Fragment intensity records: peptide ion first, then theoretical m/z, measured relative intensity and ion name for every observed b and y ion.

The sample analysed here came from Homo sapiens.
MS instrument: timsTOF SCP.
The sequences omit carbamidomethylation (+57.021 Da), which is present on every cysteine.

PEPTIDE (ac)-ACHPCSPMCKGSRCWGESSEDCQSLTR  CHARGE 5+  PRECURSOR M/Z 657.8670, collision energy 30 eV
276.167 55 y2+
389.251 70 y3+
476.283 100 y4+
604.341 86 y5+
764.372 30 y6+
857.843 68 y14++

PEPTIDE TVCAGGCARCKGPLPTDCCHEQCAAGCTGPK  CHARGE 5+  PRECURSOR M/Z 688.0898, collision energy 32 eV
361.154 87 b3+
619.287 100 y6+
690.324 32 y7+
761.361 42 y8+
818.310 65 y14++
921.392 47 y9+
1031.416 56 y18++
1108.453 15 y20++

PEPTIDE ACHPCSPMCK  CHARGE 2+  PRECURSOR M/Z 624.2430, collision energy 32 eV
307.143 100 y2+
369.134 76 b3+
438.184 78 y3+
535.237 76 y4+
622.269 37 y5+
626.217 37 b5+
713.249 46 b6+
879.352 86 y7+

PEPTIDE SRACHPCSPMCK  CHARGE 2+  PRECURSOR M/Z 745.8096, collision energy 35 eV
438.184 58 y3+
475.208 39 b4+
612.267 69 b5+
622.269 67 y5+
869.351 100 b7+
879.352 51 y7+
956.383 29 b8+

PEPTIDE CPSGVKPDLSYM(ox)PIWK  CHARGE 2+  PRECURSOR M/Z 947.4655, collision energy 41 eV
501.213 100 b5+
543.329 65 y4+
940.460 81 y7+
954.471 60 b9+
1053.544 49 y8+
1265.623 78 y10+

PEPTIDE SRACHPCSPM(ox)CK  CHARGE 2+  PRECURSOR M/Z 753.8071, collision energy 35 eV
307.143 100 y2+
551.232 58 y4+
612.267 94 b5+
638.264 33 y5+
869.351 56 b7+
895.347 63 y7+
1032.406 64 y8+

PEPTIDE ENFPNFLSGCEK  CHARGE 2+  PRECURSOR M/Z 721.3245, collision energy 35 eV
244.093 29 b2+
391.161 100 b3+
488.214 19 b4+
493.208 38 y4+
580.240 54 y5+
693.324 42 y6+
840.392 19 y7+
954.435 24 y8+
1051.488 36 y9+
1198.556 5 y10+

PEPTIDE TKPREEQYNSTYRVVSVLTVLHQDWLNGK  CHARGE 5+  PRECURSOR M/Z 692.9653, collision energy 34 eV
230.150 58 b2+
435.227 92 b7++
499.246 75 y8++
712.388 100 y12++
732.367 48 y6+
997.485 60 y8+
1110.569 57 y9+
1176.121 66 b20++

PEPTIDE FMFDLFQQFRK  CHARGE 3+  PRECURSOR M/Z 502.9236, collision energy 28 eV
303.214 44 y2+
353.703 36 y5++
450.282 26 y3+
483.780 35 y7++
578.341 55 y4+
614.827 100 y9++
654.296 36 b5+
680.348 41 y10++
680.829 51 b10++
706.399 53 y5+
853.468 42 y6+
1081.579 23 y8+